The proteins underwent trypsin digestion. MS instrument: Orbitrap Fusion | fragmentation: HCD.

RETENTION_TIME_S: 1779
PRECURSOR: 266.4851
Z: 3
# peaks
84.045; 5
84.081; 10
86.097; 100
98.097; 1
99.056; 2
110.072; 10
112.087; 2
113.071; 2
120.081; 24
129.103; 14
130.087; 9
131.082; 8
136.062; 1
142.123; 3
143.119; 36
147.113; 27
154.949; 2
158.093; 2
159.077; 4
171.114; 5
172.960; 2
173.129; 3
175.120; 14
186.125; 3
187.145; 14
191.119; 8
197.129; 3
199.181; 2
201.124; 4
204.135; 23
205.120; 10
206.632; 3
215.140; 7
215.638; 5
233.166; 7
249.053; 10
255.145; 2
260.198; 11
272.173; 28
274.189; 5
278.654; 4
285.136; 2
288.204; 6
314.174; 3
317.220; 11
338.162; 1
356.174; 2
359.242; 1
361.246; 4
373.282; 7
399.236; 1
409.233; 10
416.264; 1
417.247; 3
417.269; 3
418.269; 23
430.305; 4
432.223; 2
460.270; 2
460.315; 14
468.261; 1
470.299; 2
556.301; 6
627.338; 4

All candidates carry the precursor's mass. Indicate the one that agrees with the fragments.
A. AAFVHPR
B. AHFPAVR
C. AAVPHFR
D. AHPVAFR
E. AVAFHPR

AVAFHPR, option E.

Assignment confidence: near certain
Annotated peaks:
- immonium H, 110.072
- immonium R-NH3, 112.087
- immonium F, 120.081
- a2, 143.119
- y1-NH3, 158.093
- b2, 171.114
- y1, 175.120
- y3++, 205.120
- y2-NH3, 255.145
- y2, 272.173
- y4++, 278.654
- y5++, 314.174
- int. AFH, 356.174
- y3, 409.233
- y4, 556.301
- y5, 627.338